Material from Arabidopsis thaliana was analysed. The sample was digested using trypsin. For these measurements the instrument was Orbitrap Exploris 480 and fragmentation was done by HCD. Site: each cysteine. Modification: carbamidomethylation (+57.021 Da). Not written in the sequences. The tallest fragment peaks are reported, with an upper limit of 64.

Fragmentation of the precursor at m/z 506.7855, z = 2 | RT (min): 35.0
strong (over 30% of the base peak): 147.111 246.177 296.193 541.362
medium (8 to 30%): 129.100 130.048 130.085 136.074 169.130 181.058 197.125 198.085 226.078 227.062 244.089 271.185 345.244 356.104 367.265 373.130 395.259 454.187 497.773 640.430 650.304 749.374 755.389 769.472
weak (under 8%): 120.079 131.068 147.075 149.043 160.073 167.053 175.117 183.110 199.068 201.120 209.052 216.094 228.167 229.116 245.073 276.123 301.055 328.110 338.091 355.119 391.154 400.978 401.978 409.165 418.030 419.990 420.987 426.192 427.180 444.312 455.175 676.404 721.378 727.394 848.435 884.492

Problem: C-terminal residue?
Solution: K, that is, lysine.

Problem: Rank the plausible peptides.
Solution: QDEVPVVVK (prob. 99%)

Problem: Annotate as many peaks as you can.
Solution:
  147.111 y1
  246.177 y2
  345.244 y3
  444.312 y4
  541.362 y5
  271.185 y5 2+
  640.430 y6
  769.472 y7
  884.492 y8
  244.089 b2
  373.130 b3
  129.100 y1-H2O
  130.085 y1-NH3
  228.167 y2-H2O
  226.078 b2-H2O
  227.062 b2-NH3
  355.119 b3-H2O
  356.104 b3-NH3
  454.187 b4-H2O
  455.175 b4-NH3
  650.304 b6-H2O
  749.374 b7-H2O
  848.435 b8-H2O
  216.094 a2
  497.773 p-H2O 2+
  169.130 int(VP-CO)
  197.125 int(VP)
  201.120 int(EV-CO)
  229.116 int(EV)
  245.073 int(DE)
  296.193 int(VPV)
  395.259 int(VPVV)